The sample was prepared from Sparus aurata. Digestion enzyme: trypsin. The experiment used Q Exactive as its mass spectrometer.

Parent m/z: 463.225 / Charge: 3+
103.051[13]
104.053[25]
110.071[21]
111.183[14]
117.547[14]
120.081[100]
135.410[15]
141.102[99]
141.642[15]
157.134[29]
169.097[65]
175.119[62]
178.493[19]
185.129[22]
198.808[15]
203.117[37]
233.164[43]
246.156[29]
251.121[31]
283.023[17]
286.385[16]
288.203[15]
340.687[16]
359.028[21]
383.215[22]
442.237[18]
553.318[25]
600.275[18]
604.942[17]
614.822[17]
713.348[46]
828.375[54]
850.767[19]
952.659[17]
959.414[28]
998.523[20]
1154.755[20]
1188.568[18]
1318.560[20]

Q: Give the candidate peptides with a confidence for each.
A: PAIFMDC[Carbamidomethyl]GIHAR
Conf.: very strong
Lower-ranked matches: none close

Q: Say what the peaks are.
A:
104.05,Imm-M
110.07,Imm-H
120.08,Imm-F
141.10,a2
157.13,int AI-CO
169.10,b2
175.12,y1
185.13,int AI
246.16,y2
383.22,y3
553.32,y5
713.35,y6
828.38,y7
959.41,y8

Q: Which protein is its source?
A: Carboxypeptidase B (CPB1, A0A671XNG6), residues 167 to 178.

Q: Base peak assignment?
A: You are looking at Imm-F at m/z 120.081, which corresponds to the immonium ion of phenylalanine.